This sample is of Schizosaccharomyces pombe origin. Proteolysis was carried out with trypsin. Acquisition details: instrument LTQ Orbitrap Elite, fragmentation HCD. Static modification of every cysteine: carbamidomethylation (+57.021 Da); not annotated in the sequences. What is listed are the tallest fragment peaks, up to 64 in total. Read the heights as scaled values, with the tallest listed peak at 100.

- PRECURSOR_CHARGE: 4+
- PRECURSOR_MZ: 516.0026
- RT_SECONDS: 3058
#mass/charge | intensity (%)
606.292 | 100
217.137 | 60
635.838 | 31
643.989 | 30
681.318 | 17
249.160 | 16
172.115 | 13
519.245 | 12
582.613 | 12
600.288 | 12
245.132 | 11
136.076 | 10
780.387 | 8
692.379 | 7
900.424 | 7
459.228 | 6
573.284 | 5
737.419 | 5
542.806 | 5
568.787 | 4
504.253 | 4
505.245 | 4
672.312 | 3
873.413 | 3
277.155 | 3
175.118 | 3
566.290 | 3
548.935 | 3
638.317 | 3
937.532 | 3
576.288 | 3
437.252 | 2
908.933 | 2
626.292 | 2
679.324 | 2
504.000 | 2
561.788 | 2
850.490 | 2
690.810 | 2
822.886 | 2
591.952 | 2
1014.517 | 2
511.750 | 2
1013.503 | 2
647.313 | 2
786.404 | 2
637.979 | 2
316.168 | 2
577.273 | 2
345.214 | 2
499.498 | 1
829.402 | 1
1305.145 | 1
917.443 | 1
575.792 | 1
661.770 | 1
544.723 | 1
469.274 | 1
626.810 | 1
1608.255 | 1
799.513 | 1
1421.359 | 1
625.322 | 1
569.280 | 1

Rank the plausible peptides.
MIATMRPDIDHVDEYVR [very strong, 99%]

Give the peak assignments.
136.076: immonium Y, 175.118: y1, 217.137: a2, 245.132: b2, 316.168: b3, 437.252: y3, 459.228: y7²⁺, 505.245: y12³⁺, 511.750: precursor-NH3⁴⁺, 548.935: y13³⁺, 566.290: y4, 573.284: y9²⁺, 582.613: y14³⁺, 606.292: y15³⁺, 643.989: y16³⁺, 679.324: y11²⁺, 681.318: y5, 780.387: y6, 822.886: y13²⁺, 873.413: y14²⁺, 900.424: y7-NH3, 908.933: y15²⁺, 917.443: y7

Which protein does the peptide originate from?
U2 snRNP component prp10 (prp10, Q10178), residues 510 to 526.